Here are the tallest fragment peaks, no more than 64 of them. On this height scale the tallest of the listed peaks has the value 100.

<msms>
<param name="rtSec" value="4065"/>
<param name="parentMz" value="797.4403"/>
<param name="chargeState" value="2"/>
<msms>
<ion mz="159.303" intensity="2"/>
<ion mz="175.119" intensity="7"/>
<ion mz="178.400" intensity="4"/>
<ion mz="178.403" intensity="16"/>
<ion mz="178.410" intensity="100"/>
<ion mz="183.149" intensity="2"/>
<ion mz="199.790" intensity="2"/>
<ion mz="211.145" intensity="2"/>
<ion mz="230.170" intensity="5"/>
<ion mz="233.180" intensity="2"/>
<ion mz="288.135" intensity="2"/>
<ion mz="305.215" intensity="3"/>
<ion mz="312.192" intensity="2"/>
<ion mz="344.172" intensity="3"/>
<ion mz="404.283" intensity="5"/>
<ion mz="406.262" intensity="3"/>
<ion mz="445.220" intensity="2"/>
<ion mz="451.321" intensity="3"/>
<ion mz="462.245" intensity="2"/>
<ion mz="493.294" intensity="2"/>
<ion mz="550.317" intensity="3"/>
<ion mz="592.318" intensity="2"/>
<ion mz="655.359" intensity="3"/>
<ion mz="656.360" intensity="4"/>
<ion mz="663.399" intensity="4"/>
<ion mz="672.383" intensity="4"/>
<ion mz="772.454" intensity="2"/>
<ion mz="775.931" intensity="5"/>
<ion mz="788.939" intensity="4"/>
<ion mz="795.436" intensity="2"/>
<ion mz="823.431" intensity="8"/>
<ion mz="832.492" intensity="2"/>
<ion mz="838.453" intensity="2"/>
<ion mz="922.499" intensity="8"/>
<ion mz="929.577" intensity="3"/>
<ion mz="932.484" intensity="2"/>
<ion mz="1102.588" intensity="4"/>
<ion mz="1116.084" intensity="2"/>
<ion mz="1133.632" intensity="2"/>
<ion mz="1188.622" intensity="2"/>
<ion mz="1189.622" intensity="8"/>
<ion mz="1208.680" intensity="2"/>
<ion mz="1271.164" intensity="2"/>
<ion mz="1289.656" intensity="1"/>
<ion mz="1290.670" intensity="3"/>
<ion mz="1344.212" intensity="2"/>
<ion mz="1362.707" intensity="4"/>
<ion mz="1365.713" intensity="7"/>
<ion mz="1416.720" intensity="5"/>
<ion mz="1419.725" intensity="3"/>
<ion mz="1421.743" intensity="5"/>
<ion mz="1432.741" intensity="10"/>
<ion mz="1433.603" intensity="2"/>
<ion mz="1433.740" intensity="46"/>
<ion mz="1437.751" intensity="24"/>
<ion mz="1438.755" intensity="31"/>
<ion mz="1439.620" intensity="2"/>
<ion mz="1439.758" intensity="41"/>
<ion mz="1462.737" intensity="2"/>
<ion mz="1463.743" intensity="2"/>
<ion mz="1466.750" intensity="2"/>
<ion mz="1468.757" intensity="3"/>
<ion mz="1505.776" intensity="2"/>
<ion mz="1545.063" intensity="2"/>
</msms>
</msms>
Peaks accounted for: 175.119 = y1 +R; 462.245 = y3 +TW; 672.383 = y5 +PL; 1188.622 = y10; 406.262 = b1 +[TMTpro]-T; 493.294 = b2 +S; 550.317 = b3 +G; 663.399 = b4 +L; 823.431 = b5 +C[Carbamidomethyl]; 922.499 = b6 +V; 344.172 = y2-NH3; 445.220 = y3-NH3; 655.359 = y5-NH3; 795.436 = a5; 305.215 = tag ion
Hits:
1. [TMTpro]-TSGLC[Carbamidomethyl]VPLTWR [strong]
Mods: a TMTpro tag on the N-terminus and carbamidomethylation on C5 | Backbone bonds with an ion: 8 of 10 | Measured neutral mass: 1592.866 Da

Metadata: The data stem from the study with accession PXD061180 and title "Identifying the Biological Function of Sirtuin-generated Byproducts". This one is from Homo sapiens. HCT116 NP-40 lysates treated 30 min with 1 mM metabolite or water, heated 48-58 °C, soluble fraction pooled, SP3 trypsin/LysC digestion, TMTpro labelling, basic RP fractionation (12 fractions), nanoLC-MS/MS on Orbitrap Fusion Lumos, HCD MS2. The sample: strain: HCT116; material: cell lysate; extract: soluble fraction after 48-58 °C heat gradient; multiplexed treatments: water control, O-acetyl-ADP-ribose, ADP-ribose, nicotinamide, NAD, AMP (1 mM each). Protein cleavage by trypsin. Acquired on Orbitrap Fusion Lumos with HCD.